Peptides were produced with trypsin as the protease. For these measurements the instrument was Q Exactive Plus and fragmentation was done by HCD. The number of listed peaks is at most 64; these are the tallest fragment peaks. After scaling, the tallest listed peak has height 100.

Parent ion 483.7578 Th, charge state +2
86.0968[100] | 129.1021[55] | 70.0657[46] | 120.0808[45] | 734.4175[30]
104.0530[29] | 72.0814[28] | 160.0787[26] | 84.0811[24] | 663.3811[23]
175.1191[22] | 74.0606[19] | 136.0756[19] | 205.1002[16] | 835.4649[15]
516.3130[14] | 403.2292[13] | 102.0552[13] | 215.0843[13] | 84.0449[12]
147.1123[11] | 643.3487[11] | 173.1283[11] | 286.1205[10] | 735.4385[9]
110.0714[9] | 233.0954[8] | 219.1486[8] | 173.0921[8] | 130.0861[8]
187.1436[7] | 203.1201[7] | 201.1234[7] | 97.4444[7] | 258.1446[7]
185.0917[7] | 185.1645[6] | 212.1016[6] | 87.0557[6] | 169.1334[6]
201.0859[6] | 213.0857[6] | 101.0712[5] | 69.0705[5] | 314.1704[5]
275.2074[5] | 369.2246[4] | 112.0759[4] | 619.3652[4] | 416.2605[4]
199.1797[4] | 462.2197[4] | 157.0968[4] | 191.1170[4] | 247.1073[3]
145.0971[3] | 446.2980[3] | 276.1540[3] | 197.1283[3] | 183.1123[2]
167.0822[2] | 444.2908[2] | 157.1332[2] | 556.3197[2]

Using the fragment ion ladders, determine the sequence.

Given a precursor m/z of 483.7578 and a charge of 2+, the neutral mass equals 965.501 Da.

y ladder as read from the C-terminus, with water plus a proton (19.018) as the base:
y1 175.1191: +156.1013 = R
y3 403.2292: +228.1101 = possibly D + L/I, or E + V, or M + P
y4 516.3130: +113.0838 = L/I
y5 663.3811: +147.0681 = F
y6 734.4175: +71.0364 = A
y7 835.4649: +101.0474 = T
Mass difference, last y ion to MH+: 131.04 = M

Combined: MTAFL<gap 228.1101>R. These steps give only the mass of each gap. L stands for leucine or isoleucine, which have the same mass.

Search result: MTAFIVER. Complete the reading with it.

228.1101 Da is VE, whose residues add up to 228.111.
Peptide mass: 965.500 Da (calculated).

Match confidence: 0.99
Peak labels:
175.1191,y1 +R
403.2292,y3 +VE
516.3130,y4 +I
663.3811,y5 +F
734.4175,y6 +A
835.4649,y7 +T
233.0954,b2 +MT
215.0843,b2-H2O
286.1205,b3-H2O
205.1002,a2
145.0971,int(TA-CO)
173.0921,int(TA)
72.0814,immonium V
74.0606,immonium T
84.0449,immonium E-H2O
86.0968,immonium L/I
102.0552,immonium E
104.0530,immonium M
120.0808,immonium F